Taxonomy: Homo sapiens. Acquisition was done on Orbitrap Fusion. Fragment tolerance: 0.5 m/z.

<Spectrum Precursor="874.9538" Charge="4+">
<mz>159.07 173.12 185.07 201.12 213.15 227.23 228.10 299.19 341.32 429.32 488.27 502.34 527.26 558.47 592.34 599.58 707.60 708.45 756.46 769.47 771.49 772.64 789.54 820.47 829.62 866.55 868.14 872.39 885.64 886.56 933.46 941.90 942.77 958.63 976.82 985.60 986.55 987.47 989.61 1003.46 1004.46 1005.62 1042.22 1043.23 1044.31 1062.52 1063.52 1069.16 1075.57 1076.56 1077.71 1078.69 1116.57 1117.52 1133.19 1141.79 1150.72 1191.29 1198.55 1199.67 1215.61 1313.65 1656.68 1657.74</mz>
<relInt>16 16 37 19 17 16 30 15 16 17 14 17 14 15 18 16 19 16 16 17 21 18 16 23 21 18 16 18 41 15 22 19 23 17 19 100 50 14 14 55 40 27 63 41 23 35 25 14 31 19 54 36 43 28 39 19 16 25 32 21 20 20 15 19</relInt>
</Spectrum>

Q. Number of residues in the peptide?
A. Peptide length = 30 residues.

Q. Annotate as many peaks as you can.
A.
m/z 185.07: y1 +R(+10)
m/z 429.32: y3 +IM
m/z 592.34: y4 +Y
m/z 820.47: y6 +NN
m/z 933.46: y7 +L
m/z 1062.52: y8 +E
m/z 1198.55: y9 +K(+8)
m/z 1313.65: y10 +D
m/z 885.64: y14(2+)
m/z 985.60: y16(2+) +SL
m/z 1042.22: y17(2+) +I
m/z 1077.71: y18(2+) +A
m/z 1141.79: y19(2+) +Q
m/z 1191.29: y20(2+) +V
m/z 872.39: b8
m/z 1003.46: b9 +M
m/z 502.34: b9(2+)
m/z 1116.57: b10 +I
m/z 1215.61: b11 +V
m/z 299.19: y2-17
m/z 771.49: y12(2+) or b7
m/z 1656.68: y13 or b29(2+)
m/z 1004.46: b9+i
m/z 1063.52: y8+i
m/z 1117.52: b10+i
m/z 1199.67: y9+i

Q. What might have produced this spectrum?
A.
- FSADK(+8)VDTMIVQAISLLDDLDK(+8)ELNNYIMR(+10): 0.99

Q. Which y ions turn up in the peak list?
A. y1, y3, y4, y6, y7, y8, y9, y10, y14, y16, y17, y18, y19 and y20.